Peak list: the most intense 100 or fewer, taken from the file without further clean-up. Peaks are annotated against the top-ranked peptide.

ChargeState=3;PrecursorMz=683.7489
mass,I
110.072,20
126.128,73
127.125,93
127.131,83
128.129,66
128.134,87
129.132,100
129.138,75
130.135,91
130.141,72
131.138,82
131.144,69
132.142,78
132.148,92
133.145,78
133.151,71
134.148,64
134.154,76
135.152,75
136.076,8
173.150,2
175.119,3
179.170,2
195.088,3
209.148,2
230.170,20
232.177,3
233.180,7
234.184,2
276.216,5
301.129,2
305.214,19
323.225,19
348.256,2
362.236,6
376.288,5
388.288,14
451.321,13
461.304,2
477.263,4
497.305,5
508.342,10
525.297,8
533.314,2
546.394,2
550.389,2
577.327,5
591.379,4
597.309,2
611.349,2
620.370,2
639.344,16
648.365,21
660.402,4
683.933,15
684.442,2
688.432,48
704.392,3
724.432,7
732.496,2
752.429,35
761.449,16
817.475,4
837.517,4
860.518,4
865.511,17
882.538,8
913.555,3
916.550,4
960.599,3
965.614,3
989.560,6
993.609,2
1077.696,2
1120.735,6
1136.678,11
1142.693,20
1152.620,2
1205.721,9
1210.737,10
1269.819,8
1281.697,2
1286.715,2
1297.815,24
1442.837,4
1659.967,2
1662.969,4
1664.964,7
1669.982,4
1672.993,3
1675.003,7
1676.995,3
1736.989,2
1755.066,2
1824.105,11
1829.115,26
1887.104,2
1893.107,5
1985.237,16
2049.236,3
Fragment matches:
| m/z | ion |
|---|---|
| 451.321 | y1 +K[TMTpro] |
| 508.342 | y2 +G |
| 362.236 | b1 +[TMTpro]-G |
| 525.297 | b2 +Y |
| 639.344 | b3 +N |
| 752.429 | b4 +L |
| 865.511 | b5 +L |
| 1297.815 | b6 +K[TMTpro] |
| 591.379 | y3-64 |
| 688.432 | y4-64 |
| 1120.735 | y5-64 |
| 497.305 | a2 |
| 611.349 | a3 |
| 724.432 | a4 |
| 837.517 | a5 |
| 1269.819 | a6 |
| 2049.236 | p |
| 136.076 | imm. Y |
| 305.214 | cleaved tag |
| 126.128 | reporter |
| 127.125 | reporter |
| 127.131 | reporter |
| 128.129 | reporter |
| 128.134 | reporter |
| 129.132 | reporter |
| 129.138 | reporter |
| 130.135 | reporter |
| 130.141 | reporter |
| 131.138 | reporter |
| 131.144 | reporter |
| 132.142 | reporter |
| 132.148 | reporter |
| 133.145 | reporter |
| 133.151 | reporter |
| 134.148 | reporter |
| 134.154 | reporter |
| 135.152 | reporter |
Rank 1: [TMTpro]-GYNLLK[TMTpro]PM[Oxidation]GK[TMTpro]
Probability: 99%
Not ruled out: none found
PTMs: a TMTpro tag on the N-terminus, a TMTpro tag on K6, oxidation on M8 and a TMTpro tag on K10; Molecular formula: C75[13C]21H160N16[15N]6O23S; Share of listed intensity explained: 81%; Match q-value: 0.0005; Species: Homo sapiens

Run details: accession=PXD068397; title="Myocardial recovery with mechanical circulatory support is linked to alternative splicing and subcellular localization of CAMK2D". Material from Homo sapiens was analysed. The proteins were cleaved with trypsin. Instrument used: Q Exactive HF-X. Where isotope peaks gave a fragment's charge, it was converted to its singly charged m/z.